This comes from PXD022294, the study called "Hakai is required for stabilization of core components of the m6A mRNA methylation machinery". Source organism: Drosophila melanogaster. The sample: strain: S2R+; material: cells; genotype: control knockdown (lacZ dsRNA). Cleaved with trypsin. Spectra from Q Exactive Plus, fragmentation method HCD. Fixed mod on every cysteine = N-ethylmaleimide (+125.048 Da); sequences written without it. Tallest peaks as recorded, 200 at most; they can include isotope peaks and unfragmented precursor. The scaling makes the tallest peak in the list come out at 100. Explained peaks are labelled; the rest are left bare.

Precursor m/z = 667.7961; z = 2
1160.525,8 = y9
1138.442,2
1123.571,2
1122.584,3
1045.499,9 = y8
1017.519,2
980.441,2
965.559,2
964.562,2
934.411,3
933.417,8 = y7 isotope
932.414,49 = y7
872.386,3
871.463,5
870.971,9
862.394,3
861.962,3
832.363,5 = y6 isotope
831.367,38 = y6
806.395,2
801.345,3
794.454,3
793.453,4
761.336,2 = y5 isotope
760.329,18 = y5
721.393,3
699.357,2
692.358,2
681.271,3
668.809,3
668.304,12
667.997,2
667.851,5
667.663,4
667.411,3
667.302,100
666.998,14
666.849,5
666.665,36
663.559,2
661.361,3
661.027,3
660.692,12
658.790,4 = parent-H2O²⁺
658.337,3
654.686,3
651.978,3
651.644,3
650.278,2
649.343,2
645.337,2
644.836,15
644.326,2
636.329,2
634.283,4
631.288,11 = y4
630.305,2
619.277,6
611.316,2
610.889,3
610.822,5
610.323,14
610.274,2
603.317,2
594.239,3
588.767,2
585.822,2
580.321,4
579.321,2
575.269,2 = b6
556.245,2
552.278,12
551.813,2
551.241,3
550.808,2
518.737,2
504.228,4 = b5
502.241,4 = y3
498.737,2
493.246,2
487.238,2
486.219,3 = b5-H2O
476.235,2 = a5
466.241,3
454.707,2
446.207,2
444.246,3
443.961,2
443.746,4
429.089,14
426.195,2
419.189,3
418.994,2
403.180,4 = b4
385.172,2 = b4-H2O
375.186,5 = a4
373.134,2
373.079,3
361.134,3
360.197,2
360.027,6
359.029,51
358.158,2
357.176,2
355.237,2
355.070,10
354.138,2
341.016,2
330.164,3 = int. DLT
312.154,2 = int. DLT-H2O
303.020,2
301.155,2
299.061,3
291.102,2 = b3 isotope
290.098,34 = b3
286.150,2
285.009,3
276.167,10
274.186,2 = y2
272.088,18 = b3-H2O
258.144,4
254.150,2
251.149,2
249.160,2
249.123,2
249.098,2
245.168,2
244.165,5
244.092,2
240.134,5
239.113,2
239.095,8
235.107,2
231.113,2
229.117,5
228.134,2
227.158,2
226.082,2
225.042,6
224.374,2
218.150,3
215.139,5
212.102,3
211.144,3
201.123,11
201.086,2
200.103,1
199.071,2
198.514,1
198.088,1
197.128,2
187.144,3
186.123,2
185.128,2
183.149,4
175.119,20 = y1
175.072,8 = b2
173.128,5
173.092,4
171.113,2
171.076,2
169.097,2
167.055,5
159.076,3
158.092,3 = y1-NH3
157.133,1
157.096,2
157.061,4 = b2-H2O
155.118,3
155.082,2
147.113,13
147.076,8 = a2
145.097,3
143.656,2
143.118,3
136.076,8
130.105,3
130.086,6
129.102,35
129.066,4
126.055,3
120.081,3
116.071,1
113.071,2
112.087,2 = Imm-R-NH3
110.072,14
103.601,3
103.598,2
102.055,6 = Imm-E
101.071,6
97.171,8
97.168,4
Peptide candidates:
  SSDLTAEECVR: very strong
PTMs: only the fixed ones
Backbone bonds with an ion: 9 of 10
From protein: THO complex subunit 5 (thoc5, Q9W1F4)
Location: 360-370
Organism: Drosophila melanogaster
Neutral mass: 1333.578 Da
Order not fixed by the main ion series: none